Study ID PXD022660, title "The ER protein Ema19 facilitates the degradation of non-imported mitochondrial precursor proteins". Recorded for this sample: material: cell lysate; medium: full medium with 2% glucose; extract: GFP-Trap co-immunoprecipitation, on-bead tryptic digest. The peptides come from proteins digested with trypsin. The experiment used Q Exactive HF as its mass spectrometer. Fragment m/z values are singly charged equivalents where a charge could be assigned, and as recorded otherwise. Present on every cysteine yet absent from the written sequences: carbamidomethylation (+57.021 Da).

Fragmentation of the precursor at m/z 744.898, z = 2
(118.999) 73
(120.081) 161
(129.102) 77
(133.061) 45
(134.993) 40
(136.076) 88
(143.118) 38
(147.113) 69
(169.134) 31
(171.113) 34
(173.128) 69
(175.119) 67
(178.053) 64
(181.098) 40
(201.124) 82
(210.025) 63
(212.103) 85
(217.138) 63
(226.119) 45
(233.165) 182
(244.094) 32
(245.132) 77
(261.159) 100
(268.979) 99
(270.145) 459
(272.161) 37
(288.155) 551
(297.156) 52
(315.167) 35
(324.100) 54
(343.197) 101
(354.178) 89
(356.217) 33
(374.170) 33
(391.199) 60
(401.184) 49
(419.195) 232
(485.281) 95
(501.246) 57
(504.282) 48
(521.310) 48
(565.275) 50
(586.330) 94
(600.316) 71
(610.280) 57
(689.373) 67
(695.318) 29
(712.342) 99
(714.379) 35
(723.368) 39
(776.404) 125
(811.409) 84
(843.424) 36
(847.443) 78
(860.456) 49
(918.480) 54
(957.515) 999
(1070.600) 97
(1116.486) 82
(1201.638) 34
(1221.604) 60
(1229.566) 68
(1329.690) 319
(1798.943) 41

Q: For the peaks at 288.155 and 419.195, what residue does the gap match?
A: The two peaks differ by 131.040; this matches methionine (M), residue mass 131.040.

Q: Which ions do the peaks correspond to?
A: 147.113 is y1, 521.310 is y4, 860.456 is y7, 957.515 is y8, 1070.600 is y9, 1201.638 is y10, 288.155 is b3, 419.195 is b4, 129.102 is y1-H2O, 504.282 is y4-NH3, 270.145 is b3-H2O, 401.184 is b4-H2O, 391.199 is a4, 173.128 is internal SL-CO, 201.124 is internal SL, 212.103 is internal PN, 217.138 is internal LM-CO, 226.119 is internal PQ, 245.132 is internal LM, 354.178 is internal PQQ, 501.246 is internal PQQF, 565.275 is internal PNPQQ, 600.316 is internal PQQFV, 712.342 is internal PNPQQF, 120.081 is immonium F

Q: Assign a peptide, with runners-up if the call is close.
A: SSLMIPNPQQFVK, probability 99%